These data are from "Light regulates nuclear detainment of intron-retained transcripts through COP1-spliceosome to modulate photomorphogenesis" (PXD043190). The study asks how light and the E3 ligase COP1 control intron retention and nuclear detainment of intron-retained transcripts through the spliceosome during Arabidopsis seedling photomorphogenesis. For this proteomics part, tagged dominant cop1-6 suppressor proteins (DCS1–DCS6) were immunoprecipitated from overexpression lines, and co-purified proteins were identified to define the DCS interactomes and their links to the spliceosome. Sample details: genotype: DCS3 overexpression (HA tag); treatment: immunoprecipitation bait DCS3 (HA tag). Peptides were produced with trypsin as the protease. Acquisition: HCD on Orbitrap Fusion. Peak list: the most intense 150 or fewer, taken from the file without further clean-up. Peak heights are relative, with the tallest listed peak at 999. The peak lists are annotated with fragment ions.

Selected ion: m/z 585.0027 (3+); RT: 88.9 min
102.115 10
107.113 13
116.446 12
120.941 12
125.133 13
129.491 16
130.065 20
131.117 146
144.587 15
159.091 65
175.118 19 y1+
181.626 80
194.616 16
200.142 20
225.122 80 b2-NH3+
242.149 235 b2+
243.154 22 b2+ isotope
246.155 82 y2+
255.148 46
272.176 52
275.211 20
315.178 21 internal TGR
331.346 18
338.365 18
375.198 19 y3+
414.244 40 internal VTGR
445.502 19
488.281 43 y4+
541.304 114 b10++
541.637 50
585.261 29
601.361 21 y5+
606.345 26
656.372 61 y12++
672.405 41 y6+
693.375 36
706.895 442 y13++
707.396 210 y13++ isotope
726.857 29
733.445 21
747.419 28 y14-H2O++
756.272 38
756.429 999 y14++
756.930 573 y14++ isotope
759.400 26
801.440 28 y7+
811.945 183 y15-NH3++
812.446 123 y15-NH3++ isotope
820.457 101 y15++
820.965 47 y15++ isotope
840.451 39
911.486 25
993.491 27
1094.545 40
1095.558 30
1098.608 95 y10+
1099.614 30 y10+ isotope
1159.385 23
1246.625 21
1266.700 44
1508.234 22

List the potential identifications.
#1 LQVTGRPSIEAILEAR [0.99]